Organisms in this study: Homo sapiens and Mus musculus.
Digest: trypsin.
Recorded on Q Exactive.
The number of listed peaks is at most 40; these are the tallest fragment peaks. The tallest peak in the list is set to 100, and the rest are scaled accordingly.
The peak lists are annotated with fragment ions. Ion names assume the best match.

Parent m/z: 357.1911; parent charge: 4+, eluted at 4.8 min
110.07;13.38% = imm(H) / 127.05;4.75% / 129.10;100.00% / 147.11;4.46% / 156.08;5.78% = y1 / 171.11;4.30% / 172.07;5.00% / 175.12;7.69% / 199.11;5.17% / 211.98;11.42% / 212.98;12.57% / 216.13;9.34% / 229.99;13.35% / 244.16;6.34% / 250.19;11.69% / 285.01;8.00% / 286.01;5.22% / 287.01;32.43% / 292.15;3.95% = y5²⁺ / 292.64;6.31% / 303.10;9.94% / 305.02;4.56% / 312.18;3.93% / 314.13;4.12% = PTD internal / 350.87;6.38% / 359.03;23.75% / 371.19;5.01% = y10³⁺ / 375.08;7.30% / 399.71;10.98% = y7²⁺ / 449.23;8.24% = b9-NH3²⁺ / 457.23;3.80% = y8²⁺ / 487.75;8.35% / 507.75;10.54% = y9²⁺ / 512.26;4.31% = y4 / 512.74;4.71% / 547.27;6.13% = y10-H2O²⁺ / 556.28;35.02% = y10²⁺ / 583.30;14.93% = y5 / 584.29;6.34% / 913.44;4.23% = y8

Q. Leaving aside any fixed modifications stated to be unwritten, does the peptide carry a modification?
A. No, there is none to report.

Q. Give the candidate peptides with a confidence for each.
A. VSKPTDSKAERAH (prob. 0.99)

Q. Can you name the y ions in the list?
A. y1, y4, y5, y7, y8, y9 and y10.